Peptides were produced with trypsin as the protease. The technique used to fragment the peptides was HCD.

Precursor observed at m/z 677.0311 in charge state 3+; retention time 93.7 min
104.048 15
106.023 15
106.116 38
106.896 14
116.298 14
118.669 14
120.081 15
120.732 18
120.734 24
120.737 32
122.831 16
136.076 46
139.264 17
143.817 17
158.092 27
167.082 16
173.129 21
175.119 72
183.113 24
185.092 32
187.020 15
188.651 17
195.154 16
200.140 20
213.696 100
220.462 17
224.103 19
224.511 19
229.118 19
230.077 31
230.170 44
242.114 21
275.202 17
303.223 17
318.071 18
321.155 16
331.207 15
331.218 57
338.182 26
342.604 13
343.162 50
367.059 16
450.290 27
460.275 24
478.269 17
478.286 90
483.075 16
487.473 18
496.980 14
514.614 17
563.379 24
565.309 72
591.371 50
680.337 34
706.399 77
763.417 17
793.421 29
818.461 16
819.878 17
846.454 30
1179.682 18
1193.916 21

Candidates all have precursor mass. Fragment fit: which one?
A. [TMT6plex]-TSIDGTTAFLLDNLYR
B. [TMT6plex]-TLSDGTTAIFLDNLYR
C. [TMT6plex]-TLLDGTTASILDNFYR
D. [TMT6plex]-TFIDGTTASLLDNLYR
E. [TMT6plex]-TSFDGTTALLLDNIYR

The answer is D.

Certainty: 99%
Annotated peaks: imm(F) = 120.08; imm(Y) = 136.08; y1-NH3+ = 158.09; y1+ = 175.12; int. ID = 229.12; int. DN = 230.08; tag ion = 230.17; a1+ = 303.22; y2-NH3+ = 321.16; b1+ = 331.22; y2+ = 338.18; int. LDN = 343.16; a2+ = 450.29; b2-H2O+ = 460.28; b2+ = 478.29; a3+ = 563.38; y4+ = 565.31; b3+ = 591.37; y5+ = 680.34; b4+ = 706.40; b5+ = 763.42; y6+ = 793.42; b6-H2O+ = 846.45